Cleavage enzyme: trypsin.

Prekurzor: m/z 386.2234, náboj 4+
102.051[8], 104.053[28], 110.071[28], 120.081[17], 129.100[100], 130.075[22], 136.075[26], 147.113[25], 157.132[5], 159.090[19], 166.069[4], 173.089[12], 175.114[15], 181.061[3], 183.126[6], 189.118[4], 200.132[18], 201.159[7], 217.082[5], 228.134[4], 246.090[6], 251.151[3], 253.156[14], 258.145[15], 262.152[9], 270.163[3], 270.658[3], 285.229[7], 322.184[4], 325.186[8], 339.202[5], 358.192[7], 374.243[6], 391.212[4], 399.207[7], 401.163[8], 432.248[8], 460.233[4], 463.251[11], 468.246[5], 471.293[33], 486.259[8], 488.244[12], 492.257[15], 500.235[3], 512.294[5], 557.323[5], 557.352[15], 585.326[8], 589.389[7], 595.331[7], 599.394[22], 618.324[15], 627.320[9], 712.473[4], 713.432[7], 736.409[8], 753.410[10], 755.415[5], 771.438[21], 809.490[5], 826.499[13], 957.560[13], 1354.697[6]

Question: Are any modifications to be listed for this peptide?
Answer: No.

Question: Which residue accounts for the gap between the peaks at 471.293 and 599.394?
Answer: Gap: 128.101 | Match: lysine (K) | Residue mass: 128.095

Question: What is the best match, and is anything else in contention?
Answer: LKDEVMNIKPVQK
Chance of being right: 99%

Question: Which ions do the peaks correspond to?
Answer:
147.113 → y_1 +K
374.243 → y_3 +VQ
471.293 → y_4 +P
599.394 → y_5 +K
712.473 → y_6 +I
957.560 → y_8 +MN
486.259 → b_4
585.326 → b_5 +V
258.145 → y_2-NH3
809.490 → y_7-NH3
339.202 → b_3-H2O
468.246 → b_4-H2O
463.251 → b_8-H2O 2+
771.438 → parent 2+
325.186 → PVQ internal
104.053 → imm(M)

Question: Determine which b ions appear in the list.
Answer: b4 and b5.

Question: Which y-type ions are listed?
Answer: y1, y3, y4, y5, y6 and y8.

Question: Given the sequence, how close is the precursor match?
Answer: Error -0.1 ppm vs. calculated m/z 386.2235.

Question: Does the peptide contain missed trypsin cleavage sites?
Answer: 1: after K2.